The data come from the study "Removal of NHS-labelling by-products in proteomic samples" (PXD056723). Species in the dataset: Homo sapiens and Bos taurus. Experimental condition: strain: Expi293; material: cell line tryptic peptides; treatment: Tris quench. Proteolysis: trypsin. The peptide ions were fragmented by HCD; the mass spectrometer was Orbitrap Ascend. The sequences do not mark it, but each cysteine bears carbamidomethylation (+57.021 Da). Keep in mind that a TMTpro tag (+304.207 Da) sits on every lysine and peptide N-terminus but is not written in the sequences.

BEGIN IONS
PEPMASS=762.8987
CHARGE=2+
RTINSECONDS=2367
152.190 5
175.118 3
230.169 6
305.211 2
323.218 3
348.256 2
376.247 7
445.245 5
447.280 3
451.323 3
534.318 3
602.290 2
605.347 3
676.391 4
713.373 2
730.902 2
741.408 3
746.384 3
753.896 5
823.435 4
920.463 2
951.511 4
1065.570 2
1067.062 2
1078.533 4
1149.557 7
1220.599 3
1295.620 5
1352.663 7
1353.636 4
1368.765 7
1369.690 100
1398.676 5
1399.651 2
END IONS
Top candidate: AASAAFQENVGR (prob. 99%)
Formula: C59[13C]7H106N18[15N]2O21 | Calculated mass: 1523.8017 Da | Precursor error: -12.4 ppm | Backbone bonds with an ion: 8 of 11 | Order not fixed by the main ion series: F6-Q7, N9-G11
Peak assignments:
y1: 175.118
y4: 445.245
y8: 920.463
y10: 1078.533
y11: 1149.557
b1: 376.247
b2: 447.280
b3: 534.318
b4: 605.347
b5: 676.391
b7: 951.511
a1: 348.256
p-H2O++: 753.896
cleaved tag: 305.211